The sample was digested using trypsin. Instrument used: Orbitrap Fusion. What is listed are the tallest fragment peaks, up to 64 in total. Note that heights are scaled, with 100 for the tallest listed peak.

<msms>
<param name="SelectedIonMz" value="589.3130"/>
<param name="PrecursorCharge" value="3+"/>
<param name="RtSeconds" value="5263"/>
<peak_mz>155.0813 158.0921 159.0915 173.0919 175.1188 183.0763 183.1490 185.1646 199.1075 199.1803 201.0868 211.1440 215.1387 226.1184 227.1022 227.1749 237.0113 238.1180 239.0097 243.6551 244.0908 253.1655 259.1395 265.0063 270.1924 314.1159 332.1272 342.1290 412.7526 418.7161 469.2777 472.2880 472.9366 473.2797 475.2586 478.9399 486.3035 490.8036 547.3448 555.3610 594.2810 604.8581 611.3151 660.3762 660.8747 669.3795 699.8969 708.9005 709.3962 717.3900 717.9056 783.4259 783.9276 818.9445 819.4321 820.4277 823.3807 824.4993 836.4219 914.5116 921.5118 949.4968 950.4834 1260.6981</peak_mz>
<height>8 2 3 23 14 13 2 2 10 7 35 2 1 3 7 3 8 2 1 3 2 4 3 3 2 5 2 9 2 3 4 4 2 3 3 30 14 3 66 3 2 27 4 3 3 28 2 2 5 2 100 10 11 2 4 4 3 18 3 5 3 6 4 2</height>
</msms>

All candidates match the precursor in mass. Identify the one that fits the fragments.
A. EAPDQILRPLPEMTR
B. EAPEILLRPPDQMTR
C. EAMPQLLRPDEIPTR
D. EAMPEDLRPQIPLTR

Answer: D

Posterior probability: 99%
Fragment ions:
- 175.1188: y(1)
- 486.3035: y(4)
- 243.6551: y(4)^2+
- 824.4993: y(7)
- 412.7526: y(7)^2+
- 490.8036: y(8)^2+
- 547.3448: y(9)^2+
- 604.8581: y(10)^2+
- 669.3795: y(11)^2+
- 717.9056: y(12)^2+
- 478.9399: y(12)^3+
- 783.4259: y(13)^2+
- 818.9445: y(14)^2+
- 201.0868: b(2)
- 332.1272: b(3)
- 158.0921: y(1)-NH3
- 259.1395: y(2)-NH3
- 469.2777: y(4)-NH3
- 660.3762: y(11)-H2O^2+
- 708.9005: y(12)-H2O^2+
- 709.3962: y(12)-NH3^2+
- 183.0763: b(2)-H2O
- 314.1159: b(3)-H2O
- 173.0919: a(2)
- 183.1490: int. IP-CO
- 199.1075: int. PE-CO
- 211.1440: int. IP
- 215.1387: int. LT
- 226.1184: int. PQ
- 227.1022: int. PE
- 270.1924: int. LR
- 342.1290: int. PED
- 611.3151: int. PEDLR
- 660.8747: y(11)-H2O^2+ isotope
- 783.9276: y(13)^2+ isotope